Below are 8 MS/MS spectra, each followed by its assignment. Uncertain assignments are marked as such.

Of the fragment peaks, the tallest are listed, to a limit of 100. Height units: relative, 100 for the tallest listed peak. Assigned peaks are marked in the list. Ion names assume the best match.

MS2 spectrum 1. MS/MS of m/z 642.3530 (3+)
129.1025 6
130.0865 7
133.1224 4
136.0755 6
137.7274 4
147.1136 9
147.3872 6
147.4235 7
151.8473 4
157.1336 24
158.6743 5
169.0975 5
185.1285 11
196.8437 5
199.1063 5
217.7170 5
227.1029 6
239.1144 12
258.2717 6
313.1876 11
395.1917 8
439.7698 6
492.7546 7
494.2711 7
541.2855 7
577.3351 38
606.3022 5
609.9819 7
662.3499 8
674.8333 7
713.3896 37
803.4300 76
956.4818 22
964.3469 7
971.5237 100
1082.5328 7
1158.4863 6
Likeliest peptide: no confident match

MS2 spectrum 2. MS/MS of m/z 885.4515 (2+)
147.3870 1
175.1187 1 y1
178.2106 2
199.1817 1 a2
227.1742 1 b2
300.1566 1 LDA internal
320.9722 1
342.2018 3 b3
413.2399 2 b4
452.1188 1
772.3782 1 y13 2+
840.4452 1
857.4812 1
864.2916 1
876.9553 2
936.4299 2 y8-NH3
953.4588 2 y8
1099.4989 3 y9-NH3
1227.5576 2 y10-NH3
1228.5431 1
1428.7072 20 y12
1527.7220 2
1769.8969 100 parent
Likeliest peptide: ILDALQYSNYGSNRR [90%]
Bonds covered: 5 of 14 | From protein: Geranylgeranyl transferase type-1 subunit beta (LOC113503305, A0A7E5WLF7) | Order taken from the database: L5-Y7, S8-R14

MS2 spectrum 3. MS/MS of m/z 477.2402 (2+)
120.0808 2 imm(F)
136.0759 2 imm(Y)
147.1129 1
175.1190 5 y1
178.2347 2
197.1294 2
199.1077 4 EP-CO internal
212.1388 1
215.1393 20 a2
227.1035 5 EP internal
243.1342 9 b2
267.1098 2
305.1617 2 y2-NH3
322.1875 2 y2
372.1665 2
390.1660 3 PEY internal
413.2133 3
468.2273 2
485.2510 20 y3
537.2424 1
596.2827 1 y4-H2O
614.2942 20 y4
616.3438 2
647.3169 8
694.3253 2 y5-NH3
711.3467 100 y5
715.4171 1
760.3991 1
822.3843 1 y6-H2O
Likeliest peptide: LEPEYFR [95%]
Bonds covered: 5 of 6 | From protein: Dedicator of cytokinesis protein 3 isoform X1 (LOC113502591, A0A7E5WH49) | Order taken from the database: L1-E2

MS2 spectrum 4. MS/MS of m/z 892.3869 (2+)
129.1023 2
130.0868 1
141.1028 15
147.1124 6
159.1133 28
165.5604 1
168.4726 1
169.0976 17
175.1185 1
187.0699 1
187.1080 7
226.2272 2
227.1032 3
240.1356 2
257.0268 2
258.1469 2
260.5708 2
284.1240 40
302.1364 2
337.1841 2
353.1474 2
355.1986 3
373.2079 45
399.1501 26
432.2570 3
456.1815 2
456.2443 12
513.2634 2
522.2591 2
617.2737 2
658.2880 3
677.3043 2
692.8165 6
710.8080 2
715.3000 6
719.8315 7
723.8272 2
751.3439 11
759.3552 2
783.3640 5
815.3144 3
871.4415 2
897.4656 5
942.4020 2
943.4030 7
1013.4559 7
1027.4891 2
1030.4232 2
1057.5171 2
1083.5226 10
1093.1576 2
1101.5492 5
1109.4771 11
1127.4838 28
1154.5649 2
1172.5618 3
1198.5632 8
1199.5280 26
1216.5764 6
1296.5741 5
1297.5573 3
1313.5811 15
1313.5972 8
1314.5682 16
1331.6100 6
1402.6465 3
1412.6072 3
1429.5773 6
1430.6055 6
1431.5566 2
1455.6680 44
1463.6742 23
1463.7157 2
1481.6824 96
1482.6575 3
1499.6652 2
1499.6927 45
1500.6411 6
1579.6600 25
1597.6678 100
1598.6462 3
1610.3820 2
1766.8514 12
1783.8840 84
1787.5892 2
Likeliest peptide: unidentified

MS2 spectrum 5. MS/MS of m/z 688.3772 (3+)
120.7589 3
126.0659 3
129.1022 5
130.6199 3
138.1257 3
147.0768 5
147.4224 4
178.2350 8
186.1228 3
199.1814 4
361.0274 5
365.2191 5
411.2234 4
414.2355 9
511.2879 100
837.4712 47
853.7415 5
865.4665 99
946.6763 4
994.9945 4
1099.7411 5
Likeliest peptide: unidentified

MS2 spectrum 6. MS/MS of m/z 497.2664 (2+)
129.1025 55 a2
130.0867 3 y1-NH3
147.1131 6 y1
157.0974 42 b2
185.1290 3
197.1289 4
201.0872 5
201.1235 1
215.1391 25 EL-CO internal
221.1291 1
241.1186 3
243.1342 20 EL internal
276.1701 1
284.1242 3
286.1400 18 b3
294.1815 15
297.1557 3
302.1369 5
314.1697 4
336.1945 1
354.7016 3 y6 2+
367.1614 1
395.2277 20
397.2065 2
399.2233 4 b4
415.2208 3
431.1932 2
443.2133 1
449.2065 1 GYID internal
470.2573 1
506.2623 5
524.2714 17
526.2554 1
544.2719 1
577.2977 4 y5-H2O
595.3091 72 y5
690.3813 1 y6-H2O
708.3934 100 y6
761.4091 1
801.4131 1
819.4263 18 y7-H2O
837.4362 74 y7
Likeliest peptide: GVELGYIDK [80%]

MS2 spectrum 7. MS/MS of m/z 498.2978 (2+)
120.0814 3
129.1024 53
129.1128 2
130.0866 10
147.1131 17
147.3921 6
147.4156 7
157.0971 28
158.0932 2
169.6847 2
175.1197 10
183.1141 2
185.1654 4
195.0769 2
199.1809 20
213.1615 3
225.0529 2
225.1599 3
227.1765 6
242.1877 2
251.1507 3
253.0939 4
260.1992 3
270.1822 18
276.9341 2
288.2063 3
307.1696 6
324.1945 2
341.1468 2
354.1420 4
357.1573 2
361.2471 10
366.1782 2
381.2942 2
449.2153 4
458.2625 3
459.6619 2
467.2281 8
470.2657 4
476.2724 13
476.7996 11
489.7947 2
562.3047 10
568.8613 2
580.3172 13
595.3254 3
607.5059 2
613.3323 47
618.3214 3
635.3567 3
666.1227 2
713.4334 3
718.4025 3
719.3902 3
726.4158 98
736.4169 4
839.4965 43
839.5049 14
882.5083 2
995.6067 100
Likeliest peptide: unassigned

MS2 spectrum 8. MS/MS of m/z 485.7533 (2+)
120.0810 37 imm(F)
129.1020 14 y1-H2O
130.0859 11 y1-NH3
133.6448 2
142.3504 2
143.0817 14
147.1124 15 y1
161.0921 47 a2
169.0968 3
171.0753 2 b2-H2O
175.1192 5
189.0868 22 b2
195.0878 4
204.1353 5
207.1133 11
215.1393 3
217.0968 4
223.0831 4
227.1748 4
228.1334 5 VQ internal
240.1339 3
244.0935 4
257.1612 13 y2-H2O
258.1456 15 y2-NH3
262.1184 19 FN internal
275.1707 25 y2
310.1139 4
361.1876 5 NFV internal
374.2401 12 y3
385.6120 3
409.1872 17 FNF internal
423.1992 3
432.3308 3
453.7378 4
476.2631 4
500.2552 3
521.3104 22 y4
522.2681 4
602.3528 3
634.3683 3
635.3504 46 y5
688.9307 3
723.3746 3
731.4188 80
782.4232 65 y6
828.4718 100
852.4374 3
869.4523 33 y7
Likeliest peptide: TSFNFVQK [95%]
Bonds covered: 7 of 7 | From protein: E3 ubiquitin-protein ligase (LOC113497797, A0A7E5VYB1) | Order taken from the database: none

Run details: The study's record names Spodoptera frugiperda and Trichoplusia ni. The protease used was trypsin. Fragment m/z values are singly charged equivalents where a charge could be assigned, and as recorded otherwise.